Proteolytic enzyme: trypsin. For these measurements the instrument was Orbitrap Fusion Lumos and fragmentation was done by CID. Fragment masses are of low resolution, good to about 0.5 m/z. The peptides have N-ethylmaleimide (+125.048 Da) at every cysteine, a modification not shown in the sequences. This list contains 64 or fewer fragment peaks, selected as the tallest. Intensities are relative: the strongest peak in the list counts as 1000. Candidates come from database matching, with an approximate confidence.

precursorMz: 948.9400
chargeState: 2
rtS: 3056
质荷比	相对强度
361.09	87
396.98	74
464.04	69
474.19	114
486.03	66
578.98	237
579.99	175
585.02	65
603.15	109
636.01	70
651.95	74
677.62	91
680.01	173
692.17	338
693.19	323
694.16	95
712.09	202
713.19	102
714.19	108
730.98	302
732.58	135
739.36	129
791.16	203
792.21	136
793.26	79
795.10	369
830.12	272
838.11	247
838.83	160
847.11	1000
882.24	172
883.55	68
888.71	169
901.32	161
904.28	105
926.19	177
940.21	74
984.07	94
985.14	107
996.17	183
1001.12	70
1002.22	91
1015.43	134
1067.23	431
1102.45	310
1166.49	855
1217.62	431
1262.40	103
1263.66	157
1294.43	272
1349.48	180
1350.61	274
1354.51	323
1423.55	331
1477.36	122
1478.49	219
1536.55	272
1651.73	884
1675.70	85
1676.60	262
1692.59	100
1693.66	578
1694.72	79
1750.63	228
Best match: CSVQHDSNAVQELDVK (99%)
Modified residues: only the fixed ones
Chemical formula: C78H125N23O30S
Share of listed intensity explained: 52%
Bonds covered: 13 of 15
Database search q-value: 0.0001
Measured neutral mass: 1895.865 Da
Residues the ladder does not order: C1-S2, V3-Q4
Marked peaks: 361.09 [y3]; 396.98 [b3-H2O]; 474.19 [y4]; 585.02 [y5-H2O]; 603.15 [y5]; 651.95 [a5]; 677.62 [y12^2]; 680.01 [b5]; 714.19 [y6-NH3]; 730.98 [y6]; 791.16 [y14^2]; 795.10 [b6]; 830.12 [y7]; 882.24 [b7]; 883.55 [y8-H2O]; 901.32 [y8]; 996.17 [b8]; 1015.43 [y9]; 1067.23 [b9]; 1102.45 [y10]; 1166.49 [b10]; 1217.62 [y11]; 1294.43 [b11]; 1354.51 [y12]; 1423.55 [b12]; 1536.55 [b13]; 1651.73 [b14]; 1750.63 [b15]